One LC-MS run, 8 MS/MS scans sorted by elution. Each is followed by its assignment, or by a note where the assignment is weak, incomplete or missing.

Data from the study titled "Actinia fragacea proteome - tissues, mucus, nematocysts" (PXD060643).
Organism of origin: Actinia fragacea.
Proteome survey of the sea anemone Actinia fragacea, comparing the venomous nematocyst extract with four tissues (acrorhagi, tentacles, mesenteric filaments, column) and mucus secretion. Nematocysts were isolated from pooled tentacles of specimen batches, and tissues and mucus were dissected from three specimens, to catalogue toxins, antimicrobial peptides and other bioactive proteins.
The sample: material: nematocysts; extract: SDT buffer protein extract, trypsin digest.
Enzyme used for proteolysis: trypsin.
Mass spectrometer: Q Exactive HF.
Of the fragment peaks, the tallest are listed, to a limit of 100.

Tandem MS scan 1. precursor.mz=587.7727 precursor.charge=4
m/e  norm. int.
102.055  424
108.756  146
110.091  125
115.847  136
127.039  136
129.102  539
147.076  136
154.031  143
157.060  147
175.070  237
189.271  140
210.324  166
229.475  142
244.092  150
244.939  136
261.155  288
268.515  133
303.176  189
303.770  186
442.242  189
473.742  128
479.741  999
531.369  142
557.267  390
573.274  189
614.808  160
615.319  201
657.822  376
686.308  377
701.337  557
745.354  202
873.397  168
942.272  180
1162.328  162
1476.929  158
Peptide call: KGQGADESSSSSSNTTHQNAINK (prob. 0.90)
Mods: none
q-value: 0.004
What each peak is:
- y2+, 261.155
- y12++, 657.822
- y13++, 701.337
- b5+, 442.242
- b6+, 557.267
- b7+, 686.308
- y1-H2O+, 129.102
- int GAD, 244.092
- imm. E, 102.055

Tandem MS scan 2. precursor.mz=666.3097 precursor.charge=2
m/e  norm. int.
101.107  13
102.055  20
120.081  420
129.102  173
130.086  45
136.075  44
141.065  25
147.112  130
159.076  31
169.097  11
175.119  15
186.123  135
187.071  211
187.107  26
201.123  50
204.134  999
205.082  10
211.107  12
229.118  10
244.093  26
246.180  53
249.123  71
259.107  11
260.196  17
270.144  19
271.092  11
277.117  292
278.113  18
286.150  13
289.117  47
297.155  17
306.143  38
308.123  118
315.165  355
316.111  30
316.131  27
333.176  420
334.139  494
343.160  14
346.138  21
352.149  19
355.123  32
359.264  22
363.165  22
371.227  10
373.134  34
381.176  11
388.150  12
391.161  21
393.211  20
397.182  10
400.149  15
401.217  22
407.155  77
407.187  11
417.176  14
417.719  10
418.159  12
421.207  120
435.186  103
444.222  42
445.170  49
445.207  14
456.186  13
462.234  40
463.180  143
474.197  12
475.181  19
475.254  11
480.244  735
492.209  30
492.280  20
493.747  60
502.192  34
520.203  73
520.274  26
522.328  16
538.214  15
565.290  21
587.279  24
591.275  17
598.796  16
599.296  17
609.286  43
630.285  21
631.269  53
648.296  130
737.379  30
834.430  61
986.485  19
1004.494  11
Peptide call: no reliable match

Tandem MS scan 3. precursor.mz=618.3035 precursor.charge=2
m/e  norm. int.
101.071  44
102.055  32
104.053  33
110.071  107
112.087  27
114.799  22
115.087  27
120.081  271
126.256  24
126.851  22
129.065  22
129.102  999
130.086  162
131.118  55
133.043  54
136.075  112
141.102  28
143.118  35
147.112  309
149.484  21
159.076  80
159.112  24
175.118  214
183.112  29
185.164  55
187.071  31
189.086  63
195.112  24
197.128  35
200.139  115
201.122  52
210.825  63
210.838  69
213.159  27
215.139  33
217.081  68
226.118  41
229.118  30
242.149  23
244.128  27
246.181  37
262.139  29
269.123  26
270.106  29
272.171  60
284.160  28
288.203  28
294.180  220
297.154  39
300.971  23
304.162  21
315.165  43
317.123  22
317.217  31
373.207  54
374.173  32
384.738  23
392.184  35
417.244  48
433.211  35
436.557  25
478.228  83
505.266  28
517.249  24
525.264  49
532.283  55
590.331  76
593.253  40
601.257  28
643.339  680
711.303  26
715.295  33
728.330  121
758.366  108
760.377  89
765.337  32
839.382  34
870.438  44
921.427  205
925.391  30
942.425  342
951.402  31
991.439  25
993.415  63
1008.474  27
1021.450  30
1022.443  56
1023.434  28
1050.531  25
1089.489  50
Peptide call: DAKYDPELER (prob. 0.85)
Mods: none
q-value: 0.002
What each peak is:
- y1+, 175.118
- y2+, 304.162
- y3+, 417.244
- y5+, 643.339
- y6+, 758.366
- y7+, 921.427
- y8++, 525.264
- b2+, 187.071
- b3+, 315.165
- b4+, 478.228
- b5+, 593.253
- b3-H2O+, 297.154
- a2+, 159.076
- imm. E, 102.055
- imm. R-NH3, 112.087
- imm. Y, 136.075

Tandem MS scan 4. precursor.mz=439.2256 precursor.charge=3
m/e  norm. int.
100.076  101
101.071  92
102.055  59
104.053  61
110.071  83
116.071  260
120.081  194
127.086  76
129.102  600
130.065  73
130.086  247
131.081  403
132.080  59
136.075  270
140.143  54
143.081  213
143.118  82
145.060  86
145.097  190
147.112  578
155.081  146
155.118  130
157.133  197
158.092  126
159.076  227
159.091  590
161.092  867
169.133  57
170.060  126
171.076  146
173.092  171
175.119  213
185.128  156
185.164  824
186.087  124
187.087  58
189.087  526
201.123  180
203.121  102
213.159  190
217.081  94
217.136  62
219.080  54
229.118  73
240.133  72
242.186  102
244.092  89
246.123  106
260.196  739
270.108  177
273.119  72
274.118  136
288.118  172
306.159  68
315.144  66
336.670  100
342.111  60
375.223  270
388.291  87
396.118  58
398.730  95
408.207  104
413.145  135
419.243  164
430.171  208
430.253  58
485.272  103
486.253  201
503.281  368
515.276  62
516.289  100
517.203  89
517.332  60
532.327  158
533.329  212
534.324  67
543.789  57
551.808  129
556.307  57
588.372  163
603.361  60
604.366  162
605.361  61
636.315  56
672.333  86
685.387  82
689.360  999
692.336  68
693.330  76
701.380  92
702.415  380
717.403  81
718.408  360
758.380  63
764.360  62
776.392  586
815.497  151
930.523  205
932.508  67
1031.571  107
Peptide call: not identified

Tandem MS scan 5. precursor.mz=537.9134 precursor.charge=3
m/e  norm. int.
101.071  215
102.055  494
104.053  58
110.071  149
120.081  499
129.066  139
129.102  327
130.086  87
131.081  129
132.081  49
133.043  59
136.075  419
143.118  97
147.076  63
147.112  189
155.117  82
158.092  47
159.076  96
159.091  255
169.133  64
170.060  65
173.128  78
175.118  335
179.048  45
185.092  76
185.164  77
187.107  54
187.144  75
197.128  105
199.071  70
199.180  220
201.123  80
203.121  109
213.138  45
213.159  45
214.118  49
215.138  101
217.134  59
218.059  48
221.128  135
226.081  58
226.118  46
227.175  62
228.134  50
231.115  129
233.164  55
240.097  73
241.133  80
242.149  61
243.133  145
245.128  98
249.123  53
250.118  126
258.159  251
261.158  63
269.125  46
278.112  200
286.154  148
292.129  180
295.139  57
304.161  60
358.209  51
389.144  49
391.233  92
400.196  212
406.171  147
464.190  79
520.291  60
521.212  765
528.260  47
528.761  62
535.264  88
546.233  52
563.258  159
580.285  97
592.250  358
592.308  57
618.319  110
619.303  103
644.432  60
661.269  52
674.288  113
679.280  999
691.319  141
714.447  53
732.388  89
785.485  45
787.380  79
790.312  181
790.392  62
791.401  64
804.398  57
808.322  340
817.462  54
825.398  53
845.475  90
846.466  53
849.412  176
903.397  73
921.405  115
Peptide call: no reliable match

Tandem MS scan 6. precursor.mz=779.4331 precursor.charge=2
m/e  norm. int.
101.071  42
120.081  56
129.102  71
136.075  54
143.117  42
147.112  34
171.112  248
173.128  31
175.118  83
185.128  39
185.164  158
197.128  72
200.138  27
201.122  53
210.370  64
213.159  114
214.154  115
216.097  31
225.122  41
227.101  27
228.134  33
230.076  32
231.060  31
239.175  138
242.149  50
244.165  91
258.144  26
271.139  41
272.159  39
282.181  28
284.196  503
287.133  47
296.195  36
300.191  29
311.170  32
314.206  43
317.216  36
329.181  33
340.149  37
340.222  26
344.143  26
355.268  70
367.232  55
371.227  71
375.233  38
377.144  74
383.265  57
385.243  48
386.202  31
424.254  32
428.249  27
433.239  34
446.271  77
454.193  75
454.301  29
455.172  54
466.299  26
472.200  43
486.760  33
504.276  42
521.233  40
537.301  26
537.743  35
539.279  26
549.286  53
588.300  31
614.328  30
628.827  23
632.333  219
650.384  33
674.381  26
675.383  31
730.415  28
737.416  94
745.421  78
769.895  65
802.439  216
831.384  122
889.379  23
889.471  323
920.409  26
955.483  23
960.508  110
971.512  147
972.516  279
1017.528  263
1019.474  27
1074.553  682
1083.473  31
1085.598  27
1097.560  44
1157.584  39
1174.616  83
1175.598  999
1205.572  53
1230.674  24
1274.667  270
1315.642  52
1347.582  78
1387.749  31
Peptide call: none found
A peptide near this m/z would explain some peaks: QIDDLPEAGIASQAK, charge 2, m/z 778.40; its peaks: y1+ 147.112, b2+ 242.149, y4+ 433.239, y5+ 504.276, y7+ 674.381, y8+ 745.421, y10+ 971.512

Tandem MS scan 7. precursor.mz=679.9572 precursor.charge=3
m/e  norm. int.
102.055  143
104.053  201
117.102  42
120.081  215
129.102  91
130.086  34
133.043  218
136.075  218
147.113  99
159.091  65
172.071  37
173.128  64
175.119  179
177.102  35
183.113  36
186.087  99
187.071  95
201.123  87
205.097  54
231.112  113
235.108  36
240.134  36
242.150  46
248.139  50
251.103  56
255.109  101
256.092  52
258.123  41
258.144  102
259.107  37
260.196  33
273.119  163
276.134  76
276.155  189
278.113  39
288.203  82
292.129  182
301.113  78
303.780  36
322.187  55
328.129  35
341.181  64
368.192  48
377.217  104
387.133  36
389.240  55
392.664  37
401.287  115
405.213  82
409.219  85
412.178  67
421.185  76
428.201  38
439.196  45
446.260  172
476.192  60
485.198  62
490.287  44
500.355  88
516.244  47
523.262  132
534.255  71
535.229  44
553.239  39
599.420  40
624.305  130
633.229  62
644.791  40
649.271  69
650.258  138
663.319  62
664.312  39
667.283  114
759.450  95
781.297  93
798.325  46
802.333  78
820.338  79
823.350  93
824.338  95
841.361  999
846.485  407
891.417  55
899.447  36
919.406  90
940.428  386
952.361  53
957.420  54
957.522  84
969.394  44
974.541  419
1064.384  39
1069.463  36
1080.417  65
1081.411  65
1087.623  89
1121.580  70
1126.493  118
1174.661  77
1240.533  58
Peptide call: unidentified

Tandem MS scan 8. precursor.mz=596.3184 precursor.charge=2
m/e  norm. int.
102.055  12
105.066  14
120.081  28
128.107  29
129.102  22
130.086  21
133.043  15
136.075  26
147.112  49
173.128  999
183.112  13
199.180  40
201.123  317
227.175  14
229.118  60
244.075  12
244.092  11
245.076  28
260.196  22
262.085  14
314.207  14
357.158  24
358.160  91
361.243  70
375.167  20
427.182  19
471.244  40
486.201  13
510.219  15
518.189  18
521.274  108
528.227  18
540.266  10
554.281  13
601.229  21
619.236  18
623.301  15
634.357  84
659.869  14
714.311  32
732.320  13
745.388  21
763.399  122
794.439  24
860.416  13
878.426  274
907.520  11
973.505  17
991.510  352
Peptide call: LSLDELQAFR (prob. 0.70)
What each peak is:
- y4+, 521.274
- y5+, 634.357
- y6+, 763.399
- y7+, 878.426
- y8+, 991.510
- b2+, 201.123
- b3+, 314.207
- y6-H2O+, 745.388
- y7-H2O+, 860.416
- y8-H2O+, 973.505
- b2-H2O+, 183.112
- b5-H2O+, 540.266
- a2+, 173.128
- int LD, 229.118
- int DE, 245.076
- int LDE, 358.160
- imm. E, 102.055
- imm. F, 120.081